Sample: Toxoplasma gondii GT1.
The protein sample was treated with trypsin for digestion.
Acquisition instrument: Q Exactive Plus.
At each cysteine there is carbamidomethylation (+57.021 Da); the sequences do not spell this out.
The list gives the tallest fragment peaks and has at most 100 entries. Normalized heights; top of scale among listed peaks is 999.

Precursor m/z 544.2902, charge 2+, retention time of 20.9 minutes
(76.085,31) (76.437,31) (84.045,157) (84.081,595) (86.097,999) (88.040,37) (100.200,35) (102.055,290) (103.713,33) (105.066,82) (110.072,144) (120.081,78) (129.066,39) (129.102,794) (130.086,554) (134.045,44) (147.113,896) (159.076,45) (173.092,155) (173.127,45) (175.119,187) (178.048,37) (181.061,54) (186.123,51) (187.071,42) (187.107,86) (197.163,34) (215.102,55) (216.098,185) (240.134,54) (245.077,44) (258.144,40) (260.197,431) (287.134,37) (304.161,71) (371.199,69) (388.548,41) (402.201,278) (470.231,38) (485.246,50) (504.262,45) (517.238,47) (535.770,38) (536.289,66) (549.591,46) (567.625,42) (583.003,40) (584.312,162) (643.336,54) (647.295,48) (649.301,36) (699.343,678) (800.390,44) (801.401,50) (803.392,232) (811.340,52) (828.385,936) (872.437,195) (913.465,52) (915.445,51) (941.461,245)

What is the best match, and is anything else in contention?
RVDNVDEIK 0.99

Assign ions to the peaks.
147.113 y1, 260.197 y2, 504.262 y4, 371.199 b3, 485.246 b4, 584.312 b5, 699.343 b6, 828.385 b7, 941.461 b8, 129.102 y1-H2O, 130.086 y1-NH3, 913.465 y8-H2O, 800.390 a7, 535.770 precursor-NH3^2, 187.107 internal VD-CO, 215.102 internal VD, 245.077 internal DE, 84.045 immonium E-H2O, 84.081 immonium K-NH3, 86.097 immonium L/I, 88.040 immonium D, 102.055 immonium E